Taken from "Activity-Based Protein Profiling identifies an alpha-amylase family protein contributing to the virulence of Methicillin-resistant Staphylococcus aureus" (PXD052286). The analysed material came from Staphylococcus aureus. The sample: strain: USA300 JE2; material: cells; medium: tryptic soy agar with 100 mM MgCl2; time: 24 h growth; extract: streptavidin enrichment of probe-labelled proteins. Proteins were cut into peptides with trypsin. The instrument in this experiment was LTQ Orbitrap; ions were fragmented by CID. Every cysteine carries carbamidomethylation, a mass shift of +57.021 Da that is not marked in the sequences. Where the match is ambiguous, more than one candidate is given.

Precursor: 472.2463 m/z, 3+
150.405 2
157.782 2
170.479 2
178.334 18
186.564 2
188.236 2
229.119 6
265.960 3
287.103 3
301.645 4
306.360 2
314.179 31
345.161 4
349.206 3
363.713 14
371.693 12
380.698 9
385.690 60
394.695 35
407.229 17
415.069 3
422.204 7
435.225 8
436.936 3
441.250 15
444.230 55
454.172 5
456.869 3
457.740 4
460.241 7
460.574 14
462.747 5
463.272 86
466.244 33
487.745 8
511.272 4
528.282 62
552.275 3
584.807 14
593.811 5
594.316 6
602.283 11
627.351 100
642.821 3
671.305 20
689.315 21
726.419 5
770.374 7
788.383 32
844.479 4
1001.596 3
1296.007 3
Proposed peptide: LDFPESVVSFFK
Chance of being right: 99%
Mods: none; Calculated mass: 1413.7180 Da; Matched intensity: 52%; Bonds covered: 6 of 11; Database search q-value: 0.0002; Protein: Pyruvate carboxylase (pycA, A0A0H3JRU9); Organism: Staphylococcus aureus; Observed mass: 1413.717 Da; Residues whose order the peaks leave open: L1-D2, F3-E5, F10-K12
Peaks accounted for:
627.351 → y5+
528.282 → y4+
466.244 → precursor-H2O+++
788.383 → b7+
314.179 → y5++
689.315 → b6+
671.305 → b6-H2O+
407.229 → y7++
441.250 → y3+
363.713 → y6++
584.807 → y10-H2O++
602.283 → b5+
770.374 → b7-H2O+
229.119 → b2+
594.316 → y10++ M+1
462.747 → y8-H2O++
593.811 → y10++
726.419 → y6+
511.272 → y9-H2O++